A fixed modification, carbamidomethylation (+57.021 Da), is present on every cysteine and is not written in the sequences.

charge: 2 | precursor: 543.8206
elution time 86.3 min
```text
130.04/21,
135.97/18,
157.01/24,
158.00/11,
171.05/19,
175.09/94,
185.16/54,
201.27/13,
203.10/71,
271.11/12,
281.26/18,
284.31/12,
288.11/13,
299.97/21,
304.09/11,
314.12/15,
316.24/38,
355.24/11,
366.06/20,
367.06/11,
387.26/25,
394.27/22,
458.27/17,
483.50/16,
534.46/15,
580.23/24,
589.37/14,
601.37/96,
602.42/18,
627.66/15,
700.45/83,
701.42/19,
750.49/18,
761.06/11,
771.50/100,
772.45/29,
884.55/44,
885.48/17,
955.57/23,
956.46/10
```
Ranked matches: {"MALAVAELLR": 0.99}
PTMs: none | Formula: C48H87N13O13S | Precursor error: -0.0 ppm | Matched intensity: 68% | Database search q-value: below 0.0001 | Protein's organism: Mycolicibacterium smegmatis
Annotated peaks:
```text
130.04/21 <?>,
135.97/18 <?>,
157.01/24 <?>,
158.00/11 <?>,
171.05/19 <?>,
175.09/94 <y1 or a2>,
185.16/54 <b2-H2O>,
201.27/13 <?>,
203.10/71 <b2>,
271.11/12 <y2-NH3>,
281.26/18 <?>,
284.31/12 <?>,
288.11/13 <a3 or y2>,
299.97/21 <?>,
304.09/11 <?>,
314.12/15 <?>,
316.24/38 <b3>,
355.24/11 <?>,
366.06/20 <?>,
367.06/11 <?>,
387.26/25 <b4>,
394.27/22 <?>,
458.27/17 <a5>,
483.50/16 <?>,
534.46/15 <?>,
580.23/24 <?>,
589.37/14 <?>,
601.37/96 <y5>,
602.42/18 <y5 iso1>,
627.66/15 <?>,
700.45/83 <y6>,
701.42/19 <y6 iso1>,
750.49/18 <?>,
761.06/11 <?>,
771.50/100 <y7>,
772.45/29 <y7 iso1>,
884.55/44 <y8>,
885.48/17 <y8 iso1>,
955.57/23 <y9>,
956.46/10 <y9 iso1>
```

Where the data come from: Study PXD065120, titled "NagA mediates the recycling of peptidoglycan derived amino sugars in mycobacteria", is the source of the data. The sample derives from Mycolicibacterium smegmatis. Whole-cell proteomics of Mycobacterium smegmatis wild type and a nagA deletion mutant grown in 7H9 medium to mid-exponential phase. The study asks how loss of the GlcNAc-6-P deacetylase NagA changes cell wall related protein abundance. Recorded for this sample: material: whole cells; medium: Middlebrook 7H9; time: mid-exponential phase (OD600 0.8); genotype: nagA deletion mutant. Proteolytic enzyme: trypsin. Data were collected on Orbitrap Fusion. Fragment tolerance: 0.5 m/z.